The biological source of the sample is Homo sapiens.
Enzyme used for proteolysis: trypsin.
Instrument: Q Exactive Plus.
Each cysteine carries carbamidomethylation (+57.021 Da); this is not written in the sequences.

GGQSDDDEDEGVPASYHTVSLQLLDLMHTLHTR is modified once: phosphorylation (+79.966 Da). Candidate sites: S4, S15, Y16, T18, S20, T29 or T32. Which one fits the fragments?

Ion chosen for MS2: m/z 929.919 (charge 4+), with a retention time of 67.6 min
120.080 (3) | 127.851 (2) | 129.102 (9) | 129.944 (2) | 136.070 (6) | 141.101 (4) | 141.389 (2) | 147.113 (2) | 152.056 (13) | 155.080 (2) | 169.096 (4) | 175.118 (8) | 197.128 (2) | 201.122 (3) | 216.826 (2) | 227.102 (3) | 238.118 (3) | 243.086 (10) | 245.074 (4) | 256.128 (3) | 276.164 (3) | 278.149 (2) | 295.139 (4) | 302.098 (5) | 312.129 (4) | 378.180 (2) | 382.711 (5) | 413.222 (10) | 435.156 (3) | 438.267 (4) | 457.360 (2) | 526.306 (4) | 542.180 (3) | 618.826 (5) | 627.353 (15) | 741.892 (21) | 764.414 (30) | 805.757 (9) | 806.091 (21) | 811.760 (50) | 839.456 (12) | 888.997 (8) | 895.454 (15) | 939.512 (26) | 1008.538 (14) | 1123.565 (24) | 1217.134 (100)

With the modification on S4 there is a fit to y21^3 at 811.760 and y21^2 at 1217.134; with it on S15 there is not. Agreement with y21^3 at 811.760 and y21^2 at 1217.134 is found for S4 but not for Y16. S4, not T18, is consistent with y21^3 at 811.760, y16^2 at 939.512 and y21^2 at 1217.134. Localized to S4: GGQS[Phospho]DDDEDEGVPASYHTVSLQLLDLMHTLHTR.

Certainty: very high
Labelled peaks: {"141.101": "int PA-28", "169.096": "int PA", "175.118": "y1", "197.128": "int VP", "201.122": "int TV", "238.118": "int PAS-18", "245.074": "int DE", "256.128": "int PAS", "276.164": "y2", "302.098": "int DEG", "312.129": "b4-98", "382.711": "y6^2", "413.222": "y3", "526.306": "y4", "542.180": "b6-98", "618.826": "y10^2", "627.353": "y5", "764.414": "y6", "811.760": "y21^3", "839.456": "y14^2", "888.997": "y15^2", "895.454": "y7", "939.512": "y16^2", "1008.538": "y8", "1123.565": "y9", "1217.134": "y21^2"}